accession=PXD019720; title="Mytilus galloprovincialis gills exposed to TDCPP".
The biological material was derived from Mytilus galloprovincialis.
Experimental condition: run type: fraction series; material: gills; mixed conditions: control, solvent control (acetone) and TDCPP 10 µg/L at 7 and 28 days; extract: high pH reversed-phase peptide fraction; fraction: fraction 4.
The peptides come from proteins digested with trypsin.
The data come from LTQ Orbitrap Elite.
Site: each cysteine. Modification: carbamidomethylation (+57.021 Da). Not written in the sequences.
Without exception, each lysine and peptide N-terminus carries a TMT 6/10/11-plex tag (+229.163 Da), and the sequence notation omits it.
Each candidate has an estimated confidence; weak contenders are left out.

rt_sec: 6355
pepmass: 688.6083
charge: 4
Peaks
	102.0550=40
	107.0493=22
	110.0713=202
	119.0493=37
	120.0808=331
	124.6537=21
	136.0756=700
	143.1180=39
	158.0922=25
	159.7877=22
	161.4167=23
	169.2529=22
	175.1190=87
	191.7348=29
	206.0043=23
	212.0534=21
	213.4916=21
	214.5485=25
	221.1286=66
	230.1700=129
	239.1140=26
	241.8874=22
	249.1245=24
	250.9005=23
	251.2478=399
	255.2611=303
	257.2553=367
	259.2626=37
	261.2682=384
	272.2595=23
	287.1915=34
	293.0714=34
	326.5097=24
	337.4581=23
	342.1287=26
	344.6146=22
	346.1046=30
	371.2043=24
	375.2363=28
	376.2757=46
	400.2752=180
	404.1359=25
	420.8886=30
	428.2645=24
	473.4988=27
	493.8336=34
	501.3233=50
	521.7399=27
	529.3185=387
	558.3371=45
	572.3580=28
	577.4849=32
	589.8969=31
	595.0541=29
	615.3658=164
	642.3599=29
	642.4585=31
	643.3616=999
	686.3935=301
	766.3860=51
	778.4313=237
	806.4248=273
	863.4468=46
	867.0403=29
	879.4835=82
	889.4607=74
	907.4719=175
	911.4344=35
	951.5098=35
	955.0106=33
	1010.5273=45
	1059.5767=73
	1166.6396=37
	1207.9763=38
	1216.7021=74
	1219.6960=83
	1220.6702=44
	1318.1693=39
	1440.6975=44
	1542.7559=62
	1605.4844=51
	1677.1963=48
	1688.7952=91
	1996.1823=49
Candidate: GLENYTFTDEHGKDQGINVR
Conf.: 99%
Modified residues: only the fixed ones
Chemical formula: C114[13C]8H189N31[15N]2O39
Mass error: +0.4 ppm
Matched intensity: 57%
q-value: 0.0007
Source protein: ENTH domain-containing protein (MGAL_10B092341A, A0A8B6GQZ1)
Species: Mytilus galloprovincialis
Observed mass: 2750.404 Da
Residues the ladder does not order: F7-D14, G16-V19
Annotated peaks: y1 = 175.1190 | y5 = 558.3371 | y6 = 686.3935 | b1 = 287.1915 | b2 = 400.2752 | b3 = 529.3185 | b4 = 643.3616 | b5 = 806.4248 | b6 = 907.4719 | y1-NH3 = 158.0922 | y3-NH3 = 371.2043 | b6-H2O = 889.4607 | a4 = 615.3658 | a5 = 778.4313 | a6 = 879.4835 | TF-CO internal = 221.1286 | TF internal = 249.1245 | imm. E = 102.0550 | imm. H = 110.0713 | imm. F = 120.0808 | imm. Y = 136.0756 | cleaved tag = 230.1700